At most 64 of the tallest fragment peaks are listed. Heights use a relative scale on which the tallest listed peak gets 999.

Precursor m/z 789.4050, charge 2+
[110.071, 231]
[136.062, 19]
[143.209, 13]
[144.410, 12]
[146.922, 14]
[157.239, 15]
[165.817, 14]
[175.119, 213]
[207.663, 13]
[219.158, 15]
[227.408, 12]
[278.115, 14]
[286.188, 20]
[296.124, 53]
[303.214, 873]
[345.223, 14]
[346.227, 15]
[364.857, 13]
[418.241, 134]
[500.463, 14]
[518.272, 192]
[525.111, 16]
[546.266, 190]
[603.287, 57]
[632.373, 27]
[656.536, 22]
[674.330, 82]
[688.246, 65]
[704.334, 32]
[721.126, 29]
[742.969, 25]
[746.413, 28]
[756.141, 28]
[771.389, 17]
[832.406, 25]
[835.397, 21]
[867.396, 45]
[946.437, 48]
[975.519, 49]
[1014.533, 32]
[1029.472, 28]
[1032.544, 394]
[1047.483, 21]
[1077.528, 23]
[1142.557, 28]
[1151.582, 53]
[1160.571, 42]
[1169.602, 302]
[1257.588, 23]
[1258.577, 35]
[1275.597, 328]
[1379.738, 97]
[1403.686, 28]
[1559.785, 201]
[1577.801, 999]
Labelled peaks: none made
Best candidate: no reliable match

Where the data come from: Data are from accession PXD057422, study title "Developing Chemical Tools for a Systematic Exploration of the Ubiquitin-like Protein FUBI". Organism: Homo sapiens. Sample details: strain: HEK293T; material: cell lysate pulldown; extract: neutravidin affinity pulldown. The peptides result from digestion with trypsin. These spectra were measured on Orbitrap Exploris 480. Charge deconvolution was applied to those fragments whose charge was readable.